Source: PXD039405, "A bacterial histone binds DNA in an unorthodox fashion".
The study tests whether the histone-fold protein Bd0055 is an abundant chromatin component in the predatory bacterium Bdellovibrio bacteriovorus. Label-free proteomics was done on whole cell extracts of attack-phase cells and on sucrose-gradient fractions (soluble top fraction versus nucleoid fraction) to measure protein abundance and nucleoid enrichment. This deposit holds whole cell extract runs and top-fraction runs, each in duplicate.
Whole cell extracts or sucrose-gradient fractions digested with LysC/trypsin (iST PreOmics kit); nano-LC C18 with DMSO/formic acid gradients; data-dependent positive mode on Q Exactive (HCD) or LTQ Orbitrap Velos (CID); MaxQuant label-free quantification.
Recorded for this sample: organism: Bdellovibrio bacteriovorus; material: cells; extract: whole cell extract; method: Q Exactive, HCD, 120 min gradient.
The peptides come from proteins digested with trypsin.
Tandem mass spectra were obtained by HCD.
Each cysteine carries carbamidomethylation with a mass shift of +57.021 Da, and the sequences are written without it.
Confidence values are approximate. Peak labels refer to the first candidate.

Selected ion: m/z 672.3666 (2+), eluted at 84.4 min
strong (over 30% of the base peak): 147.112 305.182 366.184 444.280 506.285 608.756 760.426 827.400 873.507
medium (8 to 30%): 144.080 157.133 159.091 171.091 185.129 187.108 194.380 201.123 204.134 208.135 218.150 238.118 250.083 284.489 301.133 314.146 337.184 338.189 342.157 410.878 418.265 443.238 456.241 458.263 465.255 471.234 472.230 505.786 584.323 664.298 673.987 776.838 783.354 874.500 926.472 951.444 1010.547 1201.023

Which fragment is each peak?
147.112  y1 +K
218.150  y2 +A
305.182  y3 +S
418.265  y4 +L
760.426  y8
873.507  y9 +L
1010.547  y10 +H
505.786  y10(2+)
471.234  b4
584.323  b5 +L
827.400  b8 +GDA
926.472  b9 +V
201.123  y2-NH3
443.238  a4
506.285  y10(2+) iso1

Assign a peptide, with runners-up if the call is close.
IGYHLGDAVLSAK
Est. probability: 0.99